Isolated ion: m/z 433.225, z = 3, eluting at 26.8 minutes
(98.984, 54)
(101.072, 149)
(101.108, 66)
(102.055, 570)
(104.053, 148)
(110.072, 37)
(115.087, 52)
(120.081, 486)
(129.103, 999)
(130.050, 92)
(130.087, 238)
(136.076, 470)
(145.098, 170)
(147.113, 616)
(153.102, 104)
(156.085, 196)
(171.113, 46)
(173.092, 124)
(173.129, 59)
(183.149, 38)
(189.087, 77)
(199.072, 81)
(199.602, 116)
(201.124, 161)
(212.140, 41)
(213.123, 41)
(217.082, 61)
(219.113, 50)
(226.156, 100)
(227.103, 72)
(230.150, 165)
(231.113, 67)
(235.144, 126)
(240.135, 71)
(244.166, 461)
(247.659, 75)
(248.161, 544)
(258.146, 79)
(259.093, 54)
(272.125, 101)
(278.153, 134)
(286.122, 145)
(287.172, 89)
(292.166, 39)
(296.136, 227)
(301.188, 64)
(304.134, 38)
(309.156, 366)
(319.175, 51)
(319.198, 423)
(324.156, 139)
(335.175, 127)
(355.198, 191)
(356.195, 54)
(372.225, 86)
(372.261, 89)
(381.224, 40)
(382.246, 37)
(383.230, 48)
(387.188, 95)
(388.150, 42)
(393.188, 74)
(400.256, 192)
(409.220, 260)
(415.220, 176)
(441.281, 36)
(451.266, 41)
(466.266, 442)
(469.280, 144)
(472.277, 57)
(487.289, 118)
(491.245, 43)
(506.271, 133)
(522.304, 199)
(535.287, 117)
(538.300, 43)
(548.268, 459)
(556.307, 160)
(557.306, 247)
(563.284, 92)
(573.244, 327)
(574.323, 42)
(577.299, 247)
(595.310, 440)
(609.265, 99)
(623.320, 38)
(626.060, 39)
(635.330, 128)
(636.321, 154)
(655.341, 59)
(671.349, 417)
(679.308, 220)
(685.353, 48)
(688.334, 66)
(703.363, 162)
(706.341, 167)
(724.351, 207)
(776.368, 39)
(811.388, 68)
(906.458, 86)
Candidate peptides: {"KTGLSSEEFATK": "99%"}
Mods: none | Elemental formula: C56H92N14O21 | Bonds covered: 10 of 11 | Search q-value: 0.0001 | Precursor neutral mass: 1296.653 Da
Ion assignments: 101.108: a1, 102.055: immonium E, 120.081: immonium F, 129.103: y1-H2O, 130.087: y1-NH3, 147.113: y1, 212.140: b2-H2O, 213.123: b2-NH3, 230.150: b2, 235.144: b5-H2O++, 240.135: internal-GLS-H2O, 248.161: y2, 258.146: internal-GLS, 287.172: b3, 301.188: y3-H2O, 319.198: y3, 372.261: a4, 382.246: b4-H2O, 383.230: b4-NH3, 400.256: b4, 466.266: y4, 469.280: b5-H2O, 487.289: b5, 556.307: b6-H2O, 574.323: b6, 577.299: y5-H2O, 595.310: y5, 685.353: b7-H2O, 703.363: b7, 706.341: y6-H2O, 724.351: y6, 811.388: y7

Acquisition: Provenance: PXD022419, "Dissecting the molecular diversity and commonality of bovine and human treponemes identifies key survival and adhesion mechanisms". Sample details: organism: Treponema phagedenis; material: cell pellet. Protease for the digest: trypsin. Run on Q Exactive.